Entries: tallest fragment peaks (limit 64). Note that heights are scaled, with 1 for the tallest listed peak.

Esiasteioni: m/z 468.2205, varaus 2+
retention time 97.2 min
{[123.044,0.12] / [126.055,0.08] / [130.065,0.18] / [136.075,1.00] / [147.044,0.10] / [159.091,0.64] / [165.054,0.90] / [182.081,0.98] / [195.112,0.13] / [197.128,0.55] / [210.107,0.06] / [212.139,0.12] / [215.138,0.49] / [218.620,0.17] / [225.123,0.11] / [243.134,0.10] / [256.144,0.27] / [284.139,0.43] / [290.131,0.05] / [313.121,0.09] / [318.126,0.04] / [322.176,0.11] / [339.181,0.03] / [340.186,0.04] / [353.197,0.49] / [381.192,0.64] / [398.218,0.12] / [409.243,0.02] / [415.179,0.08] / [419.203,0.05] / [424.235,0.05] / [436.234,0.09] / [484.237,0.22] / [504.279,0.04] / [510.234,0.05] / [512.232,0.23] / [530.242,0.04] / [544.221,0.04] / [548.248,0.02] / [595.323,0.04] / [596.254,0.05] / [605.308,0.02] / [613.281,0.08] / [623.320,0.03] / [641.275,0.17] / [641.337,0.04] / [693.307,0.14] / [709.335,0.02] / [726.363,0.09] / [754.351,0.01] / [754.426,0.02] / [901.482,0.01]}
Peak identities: 136.075 imm. Y, 182.081 y1, 381.192 int PPW, 159.091 imm. W, 215.138 a2, 512.232 int PPWM, 693.307 y5, 322.176 b3-H2O, 225.123 b2-H2O, 243.134 b2, 726.363 a6, 313.121 y2, 415.179 int PWM, 596.254 y4, 340.186 b3, 595.323 a5, 623.320 b5, 605.308 b5-H2O, 754.351 b6
Candidates:
  ELPPWMY (prob. 90%)
Molecular formula: C46H62N8O11S
Share of listed intensity explained: 51%
Backbone bonds with an ion: 4 of 6
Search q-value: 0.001
Cleavage: one end was not made by the enzyme

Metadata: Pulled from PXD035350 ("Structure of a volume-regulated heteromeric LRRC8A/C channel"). Species listed for the study: Homo sapiens and Mus musculus. Digested with trypsin. Acquired on Orbitrap Exploris 480.